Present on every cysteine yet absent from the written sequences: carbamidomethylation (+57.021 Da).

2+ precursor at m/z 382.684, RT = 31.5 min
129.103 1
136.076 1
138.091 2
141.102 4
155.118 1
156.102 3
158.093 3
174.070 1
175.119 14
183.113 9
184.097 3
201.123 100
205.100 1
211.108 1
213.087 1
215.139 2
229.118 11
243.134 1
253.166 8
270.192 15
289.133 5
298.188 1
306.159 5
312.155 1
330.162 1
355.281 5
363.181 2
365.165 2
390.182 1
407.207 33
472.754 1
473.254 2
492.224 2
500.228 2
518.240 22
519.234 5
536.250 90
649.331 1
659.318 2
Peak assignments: 175.119 [y1], 306.159 [y2], 407.207 [y3], 536.250 [y4], 649.331 [y5], 229.118 [b2], 158.093 [y1-NH3], 289.133 [y2-NH3], 390.182 [y3-NH3], 518.240 [y4-H2O], 211.108 [b2-H2O], 201.123 [a2], 330.162 [a3], 215.139 [int LE-CO], 243.134 [int LE]
Matches:
1. DLETMR | 0.98
Elemental formula: C30H53N9O12S; Explained intensity: 79%; Cleavages seen: 5 of 5; Neutral mass: 763.353 Da; Order not shown by the fragments: none

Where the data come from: Species of origin: Homo sapiens. The digesting enzyme was trypsin. Fragmentation was done with HCD.